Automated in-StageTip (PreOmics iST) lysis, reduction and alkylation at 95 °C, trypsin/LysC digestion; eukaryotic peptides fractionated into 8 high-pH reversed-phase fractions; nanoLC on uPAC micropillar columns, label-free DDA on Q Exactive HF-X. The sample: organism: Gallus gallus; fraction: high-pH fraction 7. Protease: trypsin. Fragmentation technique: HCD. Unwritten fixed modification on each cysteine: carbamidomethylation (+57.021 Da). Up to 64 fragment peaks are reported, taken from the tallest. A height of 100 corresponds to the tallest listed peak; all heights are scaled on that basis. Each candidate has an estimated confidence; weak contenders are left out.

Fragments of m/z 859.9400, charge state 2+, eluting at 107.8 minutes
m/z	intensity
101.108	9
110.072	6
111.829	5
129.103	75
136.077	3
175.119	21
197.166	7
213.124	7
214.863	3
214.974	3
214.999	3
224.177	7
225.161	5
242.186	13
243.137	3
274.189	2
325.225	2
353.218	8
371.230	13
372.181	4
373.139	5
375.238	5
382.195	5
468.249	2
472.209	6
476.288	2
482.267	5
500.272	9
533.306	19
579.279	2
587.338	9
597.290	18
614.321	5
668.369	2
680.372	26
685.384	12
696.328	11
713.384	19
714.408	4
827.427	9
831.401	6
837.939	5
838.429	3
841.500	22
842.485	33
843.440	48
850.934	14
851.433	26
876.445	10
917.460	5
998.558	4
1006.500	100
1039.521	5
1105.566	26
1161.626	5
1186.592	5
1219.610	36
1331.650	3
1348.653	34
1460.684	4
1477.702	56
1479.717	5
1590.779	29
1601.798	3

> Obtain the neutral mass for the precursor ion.
The expression (m/z − 1.00728) × 2 evaluates to 1717.865 Da.

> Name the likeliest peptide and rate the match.
KLEENVYYFGTTVR - 0.99

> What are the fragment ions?
101.108: a1, 136.077: imm Y, 175.119: y1, 224.177: b2-H2O, 225.161: b2-NH3, 242.186: b2, 243.137: internal-LE, 274.189: y2, 353.218: b3-H2O, 371.230: b3, 375.238: y3, 476.288: y4, 482.267: b4-H2O, 500.272: b4, 533.306: y5, 597.290: b5-NH3, 614.321: b5, 680.372: y6, 685.384: a6, 713.384: b6, 843.440: y7, 850.934: parent-H2O^2, 851.433: parent-NH3^2, 876.445: b7, 1006.500: y8, 1039.521: b8, 1105.566: y9, 1186.592: b9, 1219.610: y10, 1348.653: y11, 1460.684: y12-NH3, 1477.702: y12, 1590.779: y13

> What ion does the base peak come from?
That peak, m/z 1006.500, is y8: the last 8 residues (YYFGTTVR), charge 1+.

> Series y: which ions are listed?
y1, y2, y3, y4, y5, y6, y7, y8, y9, y10, y11, y12 and y13.

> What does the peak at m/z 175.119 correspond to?
The peak at m/z 175.119 is assigned to y1, which represents the last residue (R), charge 1+.